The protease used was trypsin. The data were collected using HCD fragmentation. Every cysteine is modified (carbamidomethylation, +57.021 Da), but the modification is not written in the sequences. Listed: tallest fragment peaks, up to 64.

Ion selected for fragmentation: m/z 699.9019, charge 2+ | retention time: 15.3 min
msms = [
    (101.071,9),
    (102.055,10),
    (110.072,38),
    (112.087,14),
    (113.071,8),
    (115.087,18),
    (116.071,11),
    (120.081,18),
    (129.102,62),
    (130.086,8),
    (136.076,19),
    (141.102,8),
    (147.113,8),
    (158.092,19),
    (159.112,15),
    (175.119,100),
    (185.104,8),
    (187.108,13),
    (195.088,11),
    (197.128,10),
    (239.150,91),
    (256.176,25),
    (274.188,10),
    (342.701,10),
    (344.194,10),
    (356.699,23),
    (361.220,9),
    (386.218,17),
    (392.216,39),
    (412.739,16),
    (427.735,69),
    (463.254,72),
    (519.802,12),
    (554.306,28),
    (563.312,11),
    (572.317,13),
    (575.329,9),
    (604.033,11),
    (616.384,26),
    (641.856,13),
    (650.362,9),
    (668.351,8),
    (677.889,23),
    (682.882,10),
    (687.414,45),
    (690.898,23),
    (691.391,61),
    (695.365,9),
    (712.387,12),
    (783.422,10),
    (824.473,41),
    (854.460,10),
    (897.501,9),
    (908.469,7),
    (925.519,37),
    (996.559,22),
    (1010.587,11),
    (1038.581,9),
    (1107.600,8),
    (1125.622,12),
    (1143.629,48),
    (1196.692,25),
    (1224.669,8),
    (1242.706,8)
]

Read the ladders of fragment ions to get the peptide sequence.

The precursor at m/z 699.9019, charge 2+, has a neutral mass of 1397.789 Da.

y ladder, starting at 19.018 for water plus a proton, read from the C-terminus:
y1 175.119: +156.101 = R
y2 274.188: +99.069 = V
y3 361.220: +87.032 = S
y? 616.384: +255.164 = perhaps R + V (order unknown)
y? 687.414: +71.030 = A
y? 824.473: +137.059 = H
y? 925.519: +101.046 = T
y? 996.559: +71.040 = A
y? 1143.629: +147.070 = F
Delta mass, final y ion to intact peptide (MH+): 255.17 = perhaps R + V (order unknown)

b series, read from the N-terminus, beginning at a proton (1.007):
b2 256.176: +255.169 = perhaps R + V (order unknown)
b? 575.329: +319.153 = perhaps R + Y (order unknown)
b? 712.387: +137.058 = H
b? 783.422: +71.035 = A
b? 854.460: +71.038 = A
b? 1038.581: +184.121 = perhaps A + L/I (order unknown)
b? 1125.622: +87.041 = S
Going from the last b ion to the whole peptide (MH+ minus water): 255.16 = perhaps R + V (order unknown)

These steps get as far as {255.169}FATHAA{184.121}SVR, leaving the gaps open.

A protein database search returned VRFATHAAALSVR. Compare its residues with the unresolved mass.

- VR: calculated 255.170, observed 255.169
- AL: calculated 184.121, observed 184.121
Calculated mass 1397.789 Da; observed 1397.789 Da.

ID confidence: 0.99
Fragment matches: [(110.072, "imm. H"), (112.087, "imm. R-NH3"), (120.081, "imm. F"), (158.092, "y(1)-NH3"), (159.112, "int. SV-CO"), (175.119, "y(1)"), (187.108, "int. SV"), (239.150, "b(2)-NH3"), (256.176, "b(2)"), (274.188, "y(2)"), (344.194, "y(3)-NH3"), (356.699, "b(6)^2"), (361.220, "y(3)"), (386.218, "b(3)-NH3"), (392.216, "b(7)^2"), (412.739, "y(8)^2"), (427.735, "b(8)^2"), (463.254, "b(9)^2"), (519.802, "b(10)^2"), (554.306, "b(11)-H2O^2"), (563.312, "b(11)^2"), (572.317, "y(11)^2"), (575.329, "b(5)"), (616.384, "y(6)"), (641.856, "y(12)-NH3^2"), (650.362, "y(12)^2"), (687.414, "y(7)"), (690.898, "p-H2O^2"), (691.391, "p-NH3^2"), (695.365, "b(6)-NH3"), (712.387, "b(6)"), (783.422, "b(7)"), (824.473, "y(8)"), (854.460, "b(8)"), (908.469, "b(9)-NH3"), (925.519, "y(9)"), (996.559, "y(10)"), (1010.587, "a(10)"), (1038.581, "b(10)"), (1107.600, "b(11)-H2O"), (1125.622, "b(11)"), (1143.629, "y(11)")]